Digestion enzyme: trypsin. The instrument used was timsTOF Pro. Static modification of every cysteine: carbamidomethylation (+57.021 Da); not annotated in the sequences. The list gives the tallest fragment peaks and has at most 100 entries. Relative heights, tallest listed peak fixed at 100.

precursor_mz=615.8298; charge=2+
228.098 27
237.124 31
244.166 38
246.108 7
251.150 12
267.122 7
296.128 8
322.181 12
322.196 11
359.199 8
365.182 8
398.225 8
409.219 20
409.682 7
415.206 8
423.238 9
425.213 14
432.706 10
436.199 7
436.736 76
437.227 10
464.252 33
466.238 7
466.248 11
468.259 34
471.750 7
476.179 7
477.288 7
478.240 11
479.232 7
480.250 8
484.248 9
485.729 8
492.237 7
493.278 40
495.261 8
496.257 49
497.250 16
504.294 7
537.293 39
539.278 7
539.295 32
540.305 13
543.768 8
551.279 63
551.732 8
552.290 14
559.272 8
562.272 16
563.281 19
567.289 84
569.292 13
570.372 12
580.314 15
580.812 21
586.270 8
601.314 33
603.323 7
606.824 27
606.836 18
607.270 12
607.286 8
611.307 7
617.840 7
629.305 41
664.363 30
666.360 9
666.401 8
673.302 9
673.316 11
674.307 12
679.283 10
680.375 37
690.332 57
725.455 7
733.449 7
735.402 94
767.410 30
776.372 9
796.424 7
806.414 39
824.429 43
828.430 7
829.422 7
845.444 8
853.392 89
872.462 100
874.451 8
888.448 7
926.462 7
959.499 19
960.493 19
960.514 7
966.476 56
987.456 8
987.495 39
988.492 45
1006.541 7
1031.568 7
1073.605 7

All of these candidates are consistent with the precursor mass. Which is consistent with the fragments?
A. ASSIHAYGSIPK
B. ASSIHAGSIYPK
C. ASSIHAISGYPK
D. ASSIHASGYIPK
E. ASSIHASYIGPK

Answer: C, ASSIHAISGYPK. b and y ions that find a matching peak: 12 for A, 13 for B, 17 for C, 12 for D and 12 for E.

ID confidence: very strong, 99%
Fragment annotation:
- 244.166: y2
- 464.252: y4
- 551.279: y5
- 664.363: y6
- 735.402: y7
- 872.462: y8
- 436.736: y8^2
- 493.278: y9^2
- 580.314: y11^2
- 246.108: b3
- 359.199: b4
- 496.257: b5
- 567.289: b6
- 680.375: b7
- 767.410: b8
- 824.429: b9
- 987.495: b10
- 228.098: b3-H2O
- 478.240: b5-H2O
- 806.414: b9-H2O
- 468.259: a5
- 539.295: a6
- 959.499: a10
- 606.824: prec-H2O^2
- 251.150: internal IH
- 409.219: internal SIHA
- 425.213: internal SSIH
- 580.812: y11^2 isotope
- 988.492: b10 isotope